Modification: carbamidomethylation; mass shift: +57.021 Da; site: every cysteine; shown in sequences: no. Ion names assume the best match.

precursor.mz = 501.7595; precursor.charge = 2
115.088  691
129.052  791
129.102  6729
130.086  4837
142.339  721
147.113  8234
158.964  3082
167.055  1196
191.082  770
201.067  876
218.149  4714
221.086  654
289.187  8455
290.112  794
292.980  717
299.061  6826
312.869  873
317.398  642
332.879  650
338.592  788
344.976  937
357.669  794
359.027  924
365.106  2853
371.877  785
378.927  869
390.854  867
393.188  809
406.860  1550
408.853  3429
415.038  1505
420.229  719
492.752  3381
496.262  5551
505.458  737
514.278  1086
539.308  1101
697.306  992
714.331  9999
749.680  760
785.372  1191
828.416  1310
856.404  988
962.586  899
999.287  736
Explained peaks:
714.331: b6
289.187: y3
147.113: y1
129.102: y1-H2O
130.086: y1-NH3
218.149: y2
492.752: parent-H2O(2+)
785.372: b7
697.306: b6-NH3
856.404: b8
Ranking: {"QLEDDIAAK": "85%"}
Modified residues: none
Error: +1.5 ppm
Bond coverage: 3 of 8
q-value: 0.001
Species: Felis catus
Observed mass: 1001.504 Da
Order not shown by the fragments: Q1-I6

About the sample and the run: Species: Felis catus. Kidney amyloid fibrils extracted by collagenase digestion, Tris-EDTA homogenisation and water extraction; urea/DTT solubilised, alkylated, trypsin digested, C18 cleanup; nanoLC C18 70 min gradient, Q Exactive positive mode, top-10 HCD DDA. Sample conditions: strain: domestic short hair; material: kidney; health: AA amyloidosis with renal failure; setting: animal shelter. The digestion used trypsin. Precursors were fragmented using HCD; instrument: Q Exactive.